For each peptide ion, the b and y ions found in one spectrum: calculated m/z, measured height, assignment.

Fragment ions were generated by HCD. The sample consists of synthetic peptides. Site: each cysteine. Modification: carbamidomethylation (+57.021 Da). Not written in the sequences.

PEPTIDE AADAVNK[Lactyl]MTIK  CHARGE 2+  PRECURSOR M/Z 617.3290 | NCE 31
(143.081 72) "b2"
(147.113 46) "y1"
(258.108 100) "b3"
(260.197 15) "y2"
(329.146 38) "b4"
(361.245 21) "y3"
(403.726 1) "y6++"
(428.214 10) "b5"
(437.210 1) "b8++"
(453.260 5) "y7++"
(492.285 36) "y4"
(542.257 4) "b6"
(546.292 5) "y9++"
(692.401 19) "y5"
(742.373 5) "b7"
(806.444 87) "y6"
(905.512 60) "y7"
(976.550 31) "y8"
(1091.577 38) "y9"
(1162.614 2) "y10"

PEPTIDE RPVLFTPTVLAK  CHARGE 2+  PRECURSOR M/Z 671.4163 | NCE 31
(147.113 100) "y1"
(218.150 49) "y2"
(331.234 14) "y3"
(357.719 1) "b6++"
(406.245 1) "b7++"
(430.302 84) "y4"
(438.763 2) "y8++"
(456.769 7) "b8++"
(466.314 3) "b4"
(506.303 13) "b9++"
(531.350 3) "y5"
(562.845 2) "b10++"
(613.382 9) "b5"
(714.430 13) "b6"
(729.451 1) "y7"
(876.519 2) "y8"
(912.530 10) "b8"
(1011.599 23) "b9"
(1124.683 20) "b10"
(1185.724 3) "y11"
(1195.720 28) "b11"

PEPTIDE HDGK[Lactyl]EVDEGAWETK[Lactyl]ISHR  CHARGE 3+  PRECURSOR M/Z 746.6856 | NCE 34
(175.119 100) "y1"
(253.093 18) "b2"
(312.178 18) "y2"
(399.210 34) "y3"
(407.233 20) "y6++"
(427.188 38) "b7++"
(512.294 32) "y4"
(564.793 18) "y8++"
(639.273 20) "b5"
(738.342 33) "b6"
(813.458 59) "y6"
(853.369 15) "b7"
(942.500 62) "y7"
(1039.433 24) "b9"
(1110.470 69) "b10"
(1128.580 30) "y8"

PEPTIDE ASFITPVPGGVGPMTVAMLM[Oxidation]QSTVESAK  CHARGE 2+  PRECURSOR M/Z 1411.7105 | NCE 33
(147.113 36) "y1"
(218.150 23) "y2"
(305.182 45) "y3"
(306.145 88) "b3"
(419.229 39) "b4"
(434.225 60) "y4"
(520.277 82) "b5"
(533.293 33) "y5"
(617.329 43) "b6"
(634.341 31) "y6"
(716.398 16) "b7"
(721.373 52) "y7"
(849.431 68) "y8"
(927.493 16) "b10"
(996.467 54) "y9"
(1054.015 100) "y21++"
(1109.551 35) "y10"
(1240.591 49) "y11"
(1311.628 90) "y12"
(1410.697 17) "y13"
(1511.744 20) "y14"
(1739.838 28) "y16"
(1796.859 52) "y17"

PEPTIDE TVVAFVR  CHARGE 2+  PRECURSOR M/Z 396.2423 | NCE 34
(175.119 71) "y1"
(201.123 4) "b2"
(300.192 12) "b3"
(371.229 38) "b4"
(421.256 100) "y3"

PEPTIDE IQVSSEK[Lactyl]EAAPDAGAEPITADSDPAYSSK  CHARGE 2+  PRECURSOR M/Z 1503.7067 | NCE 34
(242.150 33) "b2"
(321.177 17) "y3"
(652.330 100) "y6"
(854.389 29) "y8"
(1141.501 25) "y11"
(1351.638 38) "y13"
(1608.739 26) "y16"

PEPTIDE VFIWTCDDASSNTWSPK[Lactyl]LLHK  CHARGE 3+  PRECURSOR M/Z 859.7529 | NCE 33
(147.113 4) "y1"
(247.144 100) "b2"
(284.172 16) "y2"
(360.228 24) "b3"
(397.256 12) "y3"
(404.258 2) "y6++"
(447.774 2) "y7++"
(510.340 8) "y4"
(546.307 3) "b4"
(648.359 1) "y10++"
(710.456 3) "y5"
(807.509 34) "y6"
(828.423 3) "y14++"
(894.541 26) "y7"
(1080.620 11) "y8"
(1181.668 6) "y9"
(1295.711 5) "y10"
(1382.743 4) "y11"
(1469.775 5) "y12"
(1540.812 2) "y13"